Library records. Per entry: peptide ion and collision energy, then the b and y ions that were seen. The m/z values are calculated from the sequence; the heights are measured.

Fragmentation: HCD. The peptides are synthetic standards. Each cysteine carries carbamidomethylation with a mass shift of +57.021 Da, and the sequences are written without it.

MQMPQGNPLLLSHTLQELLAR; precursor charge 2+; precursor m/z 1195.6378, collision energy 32
175.119 17 y1
246.156 12 y2
260.106 68 b2
359.240 11 y3
391.147 17 b3
472.324 15 y4
488.200 2 b4
584.328 1 y10 2+
601.367 9 y5
616.258 3 b5
640.870 1 y11 2+
673.280 7 b6
697.412 1 y12 2+
729.425 13 y6
753.954 1 y13 2+
787.323 16 b7
802.480 23 y14 2+
842.509 14 y7
859.502 6 y15 2+
884.375 1 b8
888.012 11 y16 2+
943.557 30 y8
952.042 3 y17 2+
997.459 4 b9
1000.568 100 y18 2+
1066.088 27 y19 2+
1080.616 32 y9
1110.543 6 b10
1167.648 83 y10
1223.628 4 b11
1280.732 59 y11
1310.660 2 b12
1393.816 27 y12
1506.900 6 y13
1548.766 2 b14
1603.953 85 y14
1717.996 7 y15
1775.017 11 y16
1903.076 3 y17

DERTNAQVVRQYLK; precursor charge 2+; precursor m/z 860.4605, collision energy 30
147.113 4 y1
245.077 2 b2
260.197 3 y2
401.178 3 b3
408.186 2 b7 2+
551.319 2 y4
585.305 3 b10 2+
616.269 1 b5
730.866 2 b12 2+
738.426 13 y12 2+
787.408 9 b13 2+
802.947 100 y13 2+
914.433 2 b8
1013.501 2 b9
1104.652 2 y9
1319.743 2 y11

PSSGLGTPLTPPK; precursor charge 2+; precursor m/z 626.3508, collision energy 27
147.113 10 y1
185.092 31 b2
244.166 14 y2
272.124 8 b3
329.146 12 b4
341.218 100 y3
499.251 3 b6
600.299 8 b7
652.403 27 y6
753.451 8 y7
810.472 47 y8
911.483 21 b10
923.556 9 y9
980.578 11 y10
1067.609 29 y11
1154.642 24 y12

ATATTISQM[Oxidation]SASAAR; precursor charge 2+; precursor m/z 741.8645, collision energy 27
173.092 10 b2
175.119 7 y1
244.129 2 b3
246.156 8 y2
317.193 9 y3
345.177 13 b4
404.225 16 y4
419.198 1 y8 2+
446.225 8 b5
462.714 5 y9 2+
475.262 8 y5
519.256 6 y10 2+
559.309 6 b6
562.294 18 y6
569.780 5 y11 2+
620.304 9 y12 2+
646.341 2 b7
655.822 6 y13 2+
706.346 1 y14 2+
709.330 19 y7
774.399 2 b8
837.388 21 y8
921.435 1 b9
924.420 100 y9
1008.467 1 b10
1037.504 31 y10
1079.504 1 b11
1138.552 23 y11
1166.536 1 b12
1239.600 8 y12
1308.610 1 b14
1310.637 4 y13

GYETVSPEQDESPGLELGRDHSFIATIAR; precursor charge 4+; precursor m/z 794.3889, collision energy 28
175.119 6 y1
221.092 43 b2
246.156 1 y2
350.135 16 b3
359.240 2 y3
451.182 16 b4
460.288 2 y4
508.288 2 y9 2+
531.325 11 y5
550.251 6 b5
618.339 14 y17 3+
637.283 4 b6
643.852 2 y11 2+
644.409 6 y6
647.350 4 y18 3+
672.363 11 y12 2+
690.364 1 y19 3+
728.706 1 y20 3+
728.905 15 y13 2+
771.393 8 y21 3+
791.477 5 y7
793.426 16 y14 2+
814.407 8 y22 3+
846.758 100 y23 3+
849.968 4 y15 2+
875.768 84 y24 3+
878.509 14 y8
908.791 2 y25 3+
927.005 87 y17 2+
939.438 2 b26 3+
942.474 2 y26 3+
970.521 43 y18 2+
991.437 2 b9
1015.568 7 y9
1035.042 30 y19 2+
1092.556 35 y20 2+
1156.585 26 y21 2+
1221.106 16 y22 2+
1269.633 10 y23 2+
1313.149 3 y24 2+

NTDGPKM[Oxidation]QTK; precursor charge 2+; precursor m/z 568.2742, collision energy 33
147.113 70 y1
216.098 77 b2
248.160 29 y2
331.125 13 b3
374.705 9 y6 2+
376.219 7 y3
388.146 8 b4
403.215 100 y7 2+
460.729 47 y8 2+
511.253 59 y9 2+
523.254 26 y4
651.349 9 y5
748.402 21 y6
760.329 9 b7
805.424 65 y7
888.388 11 b8
920.451 52 y8
989.436 9 b9

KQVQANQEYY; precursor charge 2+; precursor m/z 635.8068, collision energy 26
182.081 32 y1
257.161 1 b2
278.166 1 b5 2+
335.188 2 b6 2+
345.145 40 y2
356.229 12 b3
399.217 12 b7 2+
463.738 28 b8 2+
474.187 2 y3
484.288 8 b4
545.270 7 b9 2+
555.325 10 b5
602.246 2 y4
669.368 7 b6
716.289 2 y5
797.426 16 b7
915.384 3 y7
926.469 100 b8
1014.453 1 y8
1089.532 29 b9

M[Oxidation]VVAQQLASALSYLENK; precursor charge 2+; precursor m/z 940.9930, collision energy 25
147.113 14 y1
247.111 41 b2
261.156 29 y2
346.180 100 b3
390.198 24 y3
417.217 35 b4
503.282 29 y4
545.275 29 b5
666.346 24 y5
673.334 34 b6
732.888 6 y13 2+
753.378 61 y6
786.418 43 b7
817.941 12 y15 2+
857.455 24 b8
866.462 32 y7
867.475 13 y16 2+
937.499 30 y8
944.487 8 b9
1015.524 13 b10
1024.531 60 y9
1095.568 93 y10
1128.608 21 b11
1208.652 60 y11
1215.640 9 b12
1336.711 49 y12
1464.769 42 y13
1491.788 28 b14
1535.806 72 y14
1620.830 7 b15
1634.875 22 y15

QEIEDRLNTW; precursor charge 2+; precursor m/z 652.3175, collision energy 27
205.097 47 y1
258.108 47 b2
306.145 53 y2
371.193 15 b3
420.188 4 y3
467.225 1 y7 2+
499.749 5 b8 2+
500.235 3 b4
523.767 3 y8 2+
550.273 15 b9 2+
689.373 20 y5
771.363 5 b6
804.400 44 y6
884.447 8 b7
933.442 90 y7
998.490 21 b8
1046.526 100 y8
1099.538 12 b9
1175.569 14 y9

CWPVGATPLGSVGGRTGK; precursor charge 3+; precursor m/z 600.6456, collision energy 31
147.113 11 y1
204.134 5 y2
347.117 26 b2
409.728 2 y9 2+
444.170 2 b3
514.796 22 y11 2+
565.320 5 y12 2+
575.326 21 y6
600.838 55 y13 2+
629.349 21 y14 2+
671.297 2 b6
674.394 9 y7
678.883 10 y15 2+
727.410 100 y16 2+
761.426 7 y8
772.345 2 b7
818.448 27 y9
931.532 4 y10
1028.585 41 y11
1129.632 8 y12
1257.691 8 y14

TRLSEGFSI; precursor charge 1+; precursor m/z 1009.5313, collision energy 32
219.134 11 y2
258.156 29 b2
366.202 5 y3
371.240 13 b3
458.272 12 b4
552.266 24 y5
587.315 100 b5
639.298 8 y6
644.336 9 b6
752.383 13 y7
791.405 17 b7
878.437 33 b8
908.484 17 y8

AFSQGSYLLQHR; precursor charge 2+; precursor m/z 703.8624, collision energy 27
175.119 18 y1
219.113 34 b2
306.145 9 b3
312.178 26 y2
434.203 2 b4
440.236 31 y3
487.264 10 y8 2+
491.225 2 b5
551.294 26 y9 2+
553.320 32 y4
578.257 2 b6
594.810 100 y10 2+
666.405 27 y5
668.344 16 y11 2+
741.320 2 b7
829.468 28 y6
854.404 5 b8
916.500 26 y7
973.521 87 y8
1101.580 14 y9
1188.612 43 y10
1232.606 5 b11

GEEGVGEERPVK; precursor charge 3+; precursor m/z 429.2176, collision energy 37
147.113 23 y1
187.071 78 b2
246.181 4 y2
250.171 1 y4 2+
314.692 5 y5 2+
316.114 4 b3
343.234 15 y3
379.214 3 y6 2+
407.725 29 y7 2+
457.259 4 y8 2+
472.209 29 b9 2+
485.769 4 y9 2+
499.335 16 y4
570.270 1 b11 2+
628.378 37 y5
757.420 12 y6
814.442 100 y7
913.510 4 y8
970.532 4 y9